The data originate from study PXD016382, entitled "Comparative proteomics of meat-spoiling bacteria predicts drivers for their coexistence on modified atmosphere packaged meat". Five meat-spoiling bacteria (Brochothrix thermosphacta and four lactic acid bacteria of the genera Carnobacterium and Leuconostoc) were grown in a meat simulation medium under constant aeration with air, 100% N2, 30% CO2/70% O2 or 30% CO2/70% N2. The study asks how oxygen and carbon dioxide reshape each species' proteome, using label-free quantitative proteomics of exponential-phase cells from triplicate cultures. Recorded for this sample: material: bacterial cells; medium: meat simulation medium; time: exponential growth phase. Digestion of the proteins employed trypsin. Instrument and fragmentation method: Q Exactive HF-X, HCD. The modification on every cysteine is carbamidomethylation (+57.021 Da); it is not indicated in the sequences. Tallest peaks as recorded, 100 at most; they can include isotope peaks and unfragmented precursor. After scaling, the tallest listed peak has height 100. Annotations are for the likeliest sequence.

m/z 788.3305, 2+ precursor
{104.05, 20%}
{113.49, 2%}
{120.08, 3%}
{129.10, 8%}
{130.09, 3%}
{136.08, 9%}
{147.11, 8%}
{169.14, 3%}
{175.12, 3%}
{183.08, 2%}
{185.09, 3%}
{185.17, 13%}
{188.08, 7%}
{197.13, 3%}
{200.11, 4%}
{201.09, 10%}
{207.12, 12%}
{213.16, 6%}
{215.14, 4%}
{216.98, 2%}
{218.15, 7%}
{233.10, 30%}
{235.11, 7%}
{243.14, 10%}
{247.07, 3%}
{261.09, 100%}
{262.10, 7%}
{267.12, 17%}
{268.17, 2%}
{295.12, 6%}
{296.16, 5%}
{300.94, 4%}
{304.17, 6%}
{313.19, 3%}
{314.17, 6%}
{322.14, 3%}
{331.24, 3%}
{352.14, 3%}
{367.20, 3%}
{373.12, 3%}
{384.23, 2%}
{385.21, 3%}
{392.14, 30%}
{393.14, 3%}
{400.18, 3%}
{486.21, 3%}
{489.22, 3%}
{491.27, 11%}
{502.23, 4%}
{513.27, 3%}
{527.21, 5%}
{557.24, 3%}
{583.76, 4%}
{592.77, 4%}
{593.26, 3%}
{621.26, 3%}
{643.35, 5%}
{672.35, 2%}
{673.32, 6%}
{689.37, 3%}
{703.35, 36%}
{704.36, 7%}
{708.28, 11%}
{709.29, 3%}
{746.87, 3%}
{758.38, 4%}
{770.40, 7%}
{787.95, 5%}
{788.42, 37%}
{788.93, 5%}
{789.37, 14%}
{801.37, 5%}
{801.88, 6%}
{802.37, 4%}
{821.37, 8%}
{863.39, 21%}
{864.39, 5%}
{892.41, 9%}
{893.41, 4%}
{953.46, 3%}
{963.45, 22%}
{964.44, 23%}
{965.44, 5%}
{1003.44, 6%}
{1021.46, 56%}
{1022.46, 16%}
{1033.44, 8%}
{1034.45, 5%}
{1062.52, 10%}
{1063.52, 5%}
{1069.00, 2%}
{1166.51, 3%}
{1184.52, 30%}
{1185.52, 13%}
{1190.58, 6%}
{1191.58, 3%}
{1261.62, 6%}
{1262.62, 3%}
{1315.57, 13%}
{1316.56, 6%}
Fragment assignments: 104.05 (imm M), 129.10 (y1-H2O), 130.09 (y1-NH3), 136.08 (imm Y), 147.11 (y1), 218.15 (y2), 233.10 (a2), 261.09 (b2), 262.10 (b2+i), 267.12 (internal MY-CO), 295.12 (internal MY), 322.14 (internal YGT), 331.24 (y3), 352.14 (internal MYG), 373.12 (internal CPD), 392.14 (b3), 393.14 (b3+i), 486.21 (internal PDCL), 491.27 (y4), 557.24 (internal PDCLA), 583.76 (y10-H2O²⁺), 592.77 (y10²⁺), 703.35 (y6), 704.36 (y6+i), 863.39 (y7), 864.39 (y7+i), 964.44 (y8), 965.44 (y8+i), 1003.44 (y9-H2O), 1021.46 (y9), 1022.46 (y9+i), 1166.51 (y10-H2O), 1184.52 (y10), 1185.52 (y10+i), 1315.57 (y11), 1316.56 (y11+i)
Peptide: MEMYGTCPDCLAK
Posterior probability: 99%
Other possibilities: none found
Theoretical neutral mass: 1574.6237 Da; Error: +14.4 ppm; Backbone bonds with an ion: 10 of 12; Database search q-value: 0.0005; Protein: Fur family transcriptional regulator (RAK27_08055, A0AAW9JSL5); Precursor neutral mass: 1574.646 Da
Probable second peptide in the scan: EAIAQVAAISSDDER, 2+, precursor 787.90. Ions: 175.12 (y1), 201.09 (b2), 304.17 (y2), 314.17 (b3), 385.21 (b4), 513.27 (b5), 621.26 (y5), 708.28 (y6), 821.37 (y7), 892.41 (y8), 963.45 (y9), 1062.52 (y10), 1190.58 (y11), 1261.62 (y12)